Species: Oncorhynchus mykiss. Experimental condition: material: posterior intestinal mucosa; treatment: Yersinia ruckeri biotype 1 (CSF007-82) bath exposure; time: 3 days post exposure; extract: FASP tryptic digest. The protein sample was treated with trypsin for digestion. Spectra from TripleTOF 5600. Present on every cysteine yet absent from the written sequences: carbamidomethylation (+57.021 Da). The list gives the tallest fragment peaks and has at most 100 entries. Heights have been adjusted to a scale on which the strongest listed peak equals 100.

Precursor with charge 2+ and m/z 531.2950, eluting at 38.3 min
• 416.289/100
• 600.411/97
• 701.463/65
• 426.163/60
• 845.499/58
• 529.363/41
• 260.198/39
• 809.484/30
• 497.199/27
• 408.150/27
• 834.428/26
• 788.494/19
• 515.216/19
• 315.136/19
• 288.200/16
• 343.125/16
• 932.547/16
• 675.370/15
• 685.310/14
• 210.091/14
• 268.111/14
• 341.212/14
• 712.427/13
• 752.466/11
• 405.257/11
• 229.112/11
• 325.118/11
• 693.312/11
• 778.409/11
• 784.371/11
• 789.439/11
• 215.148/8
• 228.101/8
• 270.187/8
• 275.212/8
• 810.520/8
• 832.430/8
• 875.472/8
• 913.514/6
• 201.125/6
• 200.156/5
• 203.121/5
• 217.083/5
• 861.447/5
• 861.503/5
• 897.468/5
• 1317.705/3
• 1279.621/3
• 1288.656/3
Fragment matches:
260.20: y2 +LK
416.29: y4 +GV
600.41: y6 +AI
701.46: y7 +T
788.49: y8 +S
845.50: y9 +G
932.55: y10 +S
217.08: b2 +ES
343.13: b4-H2O
515.22: b6-H2O
685.31: b8-H2O
897.47: b10-H2O
Best candidate: ESGSTAIGVLK
Posterior probability: 0.99
Runners-up: nothing close
Mods: none
Formula: C45H80N12O17
Monoisotopic mass: 1060.5764 Da
Mass error: -0.9 ppm
Matched intensity: 47%
Cleavages seen: 7 of 10
Precursor neutral mass: 1060.575 Da